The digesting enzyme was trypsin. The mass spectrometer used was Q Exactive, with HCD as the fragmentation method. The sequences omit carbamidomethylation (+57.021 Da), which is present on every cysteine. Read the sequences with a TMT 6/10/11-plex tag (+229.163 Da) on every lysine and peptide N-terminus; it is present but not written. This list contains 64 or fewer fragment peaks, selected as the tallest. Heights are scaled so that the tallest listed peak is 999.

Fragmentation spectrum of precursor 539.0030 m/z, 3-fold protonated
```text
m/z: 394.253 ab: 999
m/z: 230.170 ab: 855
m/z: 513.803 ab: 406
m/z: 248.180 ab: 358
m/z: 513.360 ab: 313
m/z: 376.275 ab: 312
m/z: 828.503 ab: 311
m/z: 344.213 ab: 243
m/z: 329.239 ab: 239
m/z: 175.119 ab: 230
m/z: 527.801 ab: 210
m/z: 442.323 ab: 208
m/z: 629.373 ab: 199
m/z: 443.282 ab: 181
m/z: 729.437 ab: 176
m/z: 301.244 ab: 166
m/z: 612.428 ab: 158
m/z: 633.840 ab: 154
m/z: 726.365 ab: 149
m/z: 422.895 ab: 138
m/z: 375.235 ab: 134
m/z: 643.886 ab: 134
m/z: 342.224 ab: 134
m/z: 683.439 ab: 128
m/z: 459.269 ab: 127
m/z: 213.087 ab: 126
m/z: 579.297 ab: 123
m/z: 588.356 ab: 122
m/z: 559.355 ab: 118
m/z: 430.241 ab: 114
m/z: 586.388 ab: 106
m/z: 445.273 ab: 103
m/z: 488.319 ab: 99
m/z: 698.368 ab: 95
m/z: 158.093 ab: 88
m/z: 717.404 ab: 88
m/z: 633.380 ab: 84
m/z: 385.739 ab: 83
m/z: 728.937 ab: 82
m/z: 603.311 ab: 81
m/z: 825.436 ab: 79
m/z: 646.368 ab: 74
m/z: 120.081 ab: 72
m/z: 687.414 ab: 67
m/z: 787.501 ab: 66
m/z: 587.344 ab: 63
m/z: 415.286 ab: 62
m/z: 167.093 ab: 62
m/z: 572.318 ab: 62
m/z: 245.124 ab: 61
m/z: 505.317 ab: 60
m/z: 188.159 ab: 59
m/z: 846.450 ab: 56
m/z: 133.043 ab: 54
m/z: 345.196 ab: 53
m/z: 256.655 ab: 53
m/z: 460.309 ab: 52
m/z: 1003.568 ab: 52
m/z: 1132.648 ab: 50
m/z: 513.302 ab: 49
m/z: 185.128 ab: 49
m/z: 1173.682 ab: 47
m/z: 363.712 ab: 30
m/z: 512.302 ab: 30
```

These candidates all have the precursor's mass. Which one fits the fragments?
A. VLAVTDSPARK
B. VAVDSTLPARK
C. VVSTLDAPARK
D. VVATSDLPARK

Option A. Tally of matched b and y ions: 12 for A, 3 for B, 3 for C and 4 for D.

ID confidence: almost certain
Explained peaks: intact tag 230.170, a1+ 301.244, b1+ 329.239, y4-NH3++ 342.224, y1+ 376.275, y5-NH3++ 385.739, y5++ 394.253, b2+ 442.323, b3+ 513.360, y3-NH3+ 586.388, y9++ 587.344, b4+ 612.428, y10++ 643.886, y4-NH3+ 683.439, y5+ 787.501, b6+ 828.503, y7+ 1003.568, y9+ 1173.682